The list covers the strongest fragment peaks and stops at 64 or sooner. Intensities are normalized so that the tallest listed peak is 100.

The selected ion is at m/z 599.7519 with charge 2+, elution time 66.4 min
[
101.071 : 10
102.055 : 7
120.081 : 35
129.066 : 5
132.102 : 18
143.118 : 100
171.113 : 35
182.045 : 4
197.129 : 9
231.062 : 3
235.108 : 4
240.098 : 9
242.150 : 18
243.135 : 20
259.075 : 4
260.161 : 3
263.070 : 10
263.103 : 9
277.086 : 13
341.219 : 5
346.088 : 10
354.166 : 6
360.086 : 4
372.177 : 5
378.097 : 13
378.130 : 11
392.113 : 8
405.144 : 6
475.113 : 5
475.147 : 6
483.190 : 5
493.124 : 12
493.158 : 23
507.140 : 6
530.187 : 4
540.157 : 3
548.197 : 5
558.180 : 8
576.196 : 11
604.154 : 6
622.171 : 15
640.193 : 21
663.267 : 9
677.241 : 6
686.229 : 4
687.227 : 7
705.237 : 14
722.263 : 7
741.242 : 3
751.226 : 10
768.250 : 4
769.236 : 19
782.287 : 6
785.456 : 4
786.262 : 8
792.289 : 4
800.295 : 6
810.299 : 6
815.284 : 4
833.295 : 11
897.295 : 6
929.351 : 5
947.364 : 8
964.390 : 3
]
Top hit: AVFDDDM(ox)EQL (99%)
PTMs: oxidation on M7
Elemental formula: C50H75N11O21S
Theoretical neutral mass: 1197.4860 Da
Precursor error: +2.7 ppm
Share of listed intensity explained: 54%
Ion assignments: 101.071 = Q immonium | 102.055 = E immonium | 120.081 = F immonium | 132.102 = y1 | 143.118 = a2 | 171.113 = b2 | 242.150 = y2-18 | 243.135 = y2-17 | 260.161 = y2 | 346.088 = int(DDD) | 372.177 = y3-17 | 378.097 = int(DDM(ox)) | 378.130 = int(FDD) | 392.113 = int(DM(ox)E) | 405.144 = int(M(ox)EQ) | 493.124 = int(DDDM(ox)) | 493.158 = int(FDDD) | 507.140 = int(DDM(ox)E) | 663.267 = b6 | 792.289 = b7-18 | 810.299 = b7 | 964.390 = y8-64

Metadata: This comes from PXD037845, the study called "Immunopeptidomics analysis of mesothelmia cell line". The sample material stems from Homo sapiens. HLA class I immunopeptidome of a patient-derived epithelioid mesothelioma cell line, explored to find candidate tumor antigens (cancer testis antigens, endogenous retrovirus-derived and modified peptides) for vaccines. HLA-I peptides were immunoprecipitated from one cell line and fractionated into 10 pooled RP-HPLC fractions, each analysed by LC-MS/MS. Data were acquired on peptides that had not been treated with a protease. Which instrument? Orbitrap Fusion.